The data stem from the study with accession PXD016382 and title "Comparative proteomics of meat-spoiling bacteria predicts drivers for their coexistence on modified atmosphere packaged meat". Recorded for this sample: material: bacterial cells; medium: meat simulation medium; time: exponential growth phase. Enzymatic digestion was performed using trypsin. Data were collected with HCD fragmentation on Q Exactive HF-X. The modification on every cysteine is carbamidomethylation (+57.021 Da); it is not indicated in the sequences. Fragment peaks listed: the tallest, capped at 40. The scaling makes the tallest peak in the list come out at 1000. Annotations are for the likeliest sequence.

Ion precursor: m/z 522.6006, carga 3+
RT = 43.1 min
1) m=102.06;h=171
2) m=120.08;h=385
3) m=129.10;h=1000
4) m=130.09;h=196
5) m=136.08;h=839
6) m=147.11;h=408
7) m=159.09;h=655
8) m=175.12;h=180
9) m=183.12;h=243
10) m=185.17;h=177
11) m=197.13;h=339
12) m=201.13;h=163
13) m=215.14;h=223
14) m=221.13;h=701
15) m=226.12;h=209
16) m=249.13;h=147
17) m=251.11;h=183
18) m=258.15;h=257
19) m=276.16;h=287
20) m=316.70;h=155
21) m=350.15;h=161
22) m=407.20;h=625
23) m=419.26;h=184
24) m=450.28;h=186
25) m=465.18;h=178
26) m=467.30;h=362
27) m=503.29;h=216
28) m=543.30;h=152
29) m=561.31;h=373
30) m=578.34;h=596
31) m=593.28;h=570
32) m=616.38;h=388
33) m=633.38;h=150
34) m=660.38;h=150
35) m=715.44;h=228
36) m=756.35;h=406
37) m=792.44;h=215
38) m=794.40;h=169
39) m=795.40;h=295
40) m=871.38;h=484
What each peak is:
a1: 102.06
y1-H2O: 129.10
y1-NH3: 130.09
imm. Y: 136.08
y1: 147.11
imm. W: 159.09
a2: 215.14
PQ internal: 226.12
y2-H2O: 258.15
y2: 276.16
YW internal: 350.15
y3: 407.20
b4-H2O: 450.28
DYW internal: 465.18
IKPQ internal: 467.30
b5-H2O: 578.34
y4: 593.28
y5: 756.35
b7-H2O: 792.44
y6: 871.38
Peptide: EIKPQVDYWMEK - very high
Chemical formula: C72H108N16O21S
Explained intensity: 62%
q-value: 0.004
Protein: Sodium ABC transporter ATP-binding protein (CKN69_12965, A0A2R8A1R8)
Residues: 105-116